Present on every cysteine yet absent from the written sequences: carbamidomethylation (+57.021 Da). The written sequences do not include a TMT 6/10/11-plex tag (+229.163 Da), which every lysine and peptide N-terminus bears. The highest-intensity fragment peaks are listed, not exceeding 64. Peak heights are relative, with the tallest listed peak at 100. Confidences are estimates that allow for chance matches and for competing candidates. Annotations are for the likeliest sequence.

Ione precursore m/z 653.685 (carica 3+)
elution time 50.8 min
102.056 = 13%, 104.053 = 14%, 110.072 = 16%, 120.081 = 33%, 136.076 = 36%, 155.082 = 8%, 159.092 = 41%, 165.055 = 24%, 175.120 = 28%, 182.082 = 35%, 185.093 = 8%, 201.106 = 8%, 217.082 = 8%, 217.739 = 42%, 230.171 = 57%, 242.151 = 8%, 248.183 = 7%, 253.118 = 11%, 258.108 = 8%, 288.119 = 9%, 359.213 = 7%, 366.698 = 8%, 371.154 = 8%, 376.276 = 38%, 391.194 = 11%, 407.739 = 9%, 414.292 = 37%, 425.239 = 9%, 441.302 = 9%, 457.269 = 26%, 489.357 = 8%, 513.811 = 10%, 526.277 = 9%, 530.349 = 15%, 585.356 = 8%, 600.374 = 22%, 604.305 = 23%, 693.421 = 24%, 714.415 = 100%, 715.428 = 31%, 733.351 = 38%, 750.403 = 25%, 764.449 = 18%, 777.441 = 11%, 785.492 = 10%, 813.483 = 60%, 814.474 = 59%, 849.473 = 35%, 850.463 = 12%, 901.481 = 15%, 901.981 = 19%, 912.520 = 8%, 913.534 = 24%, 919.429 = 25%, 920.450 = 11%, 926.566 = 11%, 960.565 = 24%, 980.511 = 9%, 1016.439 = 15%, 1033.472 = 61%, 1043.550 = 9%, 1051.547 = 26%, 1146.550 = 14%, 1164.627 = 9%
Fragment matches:
mz,ion
175.120,y1 +R
391.194,y3 +SQ[+0.9840]
604.305,y5 +NV
733.351,y6 +E
919.429,y7 +W
1033.472,y8 +N
1146.550,y9 +I
414.292,b2 +AI
600.374,b3 +W
714.415,b4 +N
813.483,b5 +V
926.566,b6 +I
1016.439,y8-NH3
785.492,a5
102.056,E immonium
159.092,W immonium
230.171,intact tag
Ranked matches:
  AIWNVINWENVSQ[+0.9840]R	very likely
  AIWNVINWEN[+0.9840]VSQR	long shot
These differ only in where the modification sits.
PTMs: deamidation on Q13 | Elemental formula: C86[13C]4H136N23[15N]O25 | Calculated mass: 1958.0213 Da | Bonds covered: 10 of 13 | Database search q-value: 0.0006 | Organism: Rattus norvegicus | Measured neutral mass: 1958.033 Da

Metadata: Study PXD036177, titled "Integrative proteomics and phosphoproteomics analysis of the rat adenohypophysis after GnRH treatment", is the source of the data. Species sampled: Rattus norvegicus. Sample conditions: material: adenohypophysis; multiplexed conditions: negative control and GnRH (gonadorelin) treated. Digestion: trypsin. Instrument: Q Exactive HF (fragmentation by HCD).